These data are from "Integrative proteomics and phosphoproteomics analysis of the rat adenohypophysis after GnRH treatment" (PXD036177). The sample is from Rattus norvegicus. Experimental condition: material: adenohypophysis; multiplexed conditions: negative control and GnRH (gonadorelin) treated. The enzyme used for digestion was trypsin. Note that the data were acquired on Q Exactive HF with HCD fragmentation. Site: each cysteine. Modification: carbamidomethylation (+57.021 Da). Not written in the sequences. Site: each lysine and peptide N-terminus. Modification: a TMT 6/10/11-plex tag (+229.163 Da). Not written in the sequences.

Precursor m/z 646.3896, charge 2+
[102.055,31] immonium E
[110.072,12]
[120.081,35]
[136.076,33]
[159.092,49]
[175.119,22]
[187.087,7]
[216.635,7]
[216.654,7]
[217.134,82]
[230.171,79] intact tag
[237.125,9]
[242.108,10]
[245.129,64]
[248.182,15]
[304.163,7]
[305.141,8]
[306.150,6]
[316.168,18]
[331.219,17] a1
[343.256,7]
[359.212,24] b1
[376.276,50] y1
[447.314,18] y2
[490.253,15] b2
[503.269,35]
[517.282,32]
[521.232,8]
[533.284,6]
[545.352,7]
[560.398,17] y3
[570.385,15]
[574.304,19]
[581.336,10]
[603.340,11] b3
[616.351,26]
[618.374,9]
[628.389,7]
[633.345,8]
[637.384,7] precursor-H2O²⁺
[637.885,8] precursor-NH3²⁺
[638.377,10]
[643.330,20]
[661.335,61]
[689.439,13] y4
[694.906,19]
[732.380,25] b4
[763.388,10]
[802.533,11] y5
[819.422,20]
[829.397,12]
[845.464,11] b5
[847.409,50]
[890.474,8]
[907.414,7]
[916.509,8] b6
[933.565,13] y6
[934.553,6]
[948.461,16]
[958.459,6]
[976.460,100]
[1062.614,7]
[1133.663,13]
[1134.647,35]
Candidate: EMLELAK [0.99]
Molecular formula: C52[13C]8H104N10[15N]2O16S
Theoretical neutral mass: 1290.7623 Da
Mass error: +1.8 ppm
Bond coverage: 6 of 6
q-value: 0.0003
Observed mass: 1290.765 Da
Looks chimeric with: GTDIM[Oxidation]YTGTLDCWR, charge 3, m/z 645.31; its peaks: y1 175.119, b3 503.269, y3 521.232, b4 616.351, b5 763.388, y7 907.414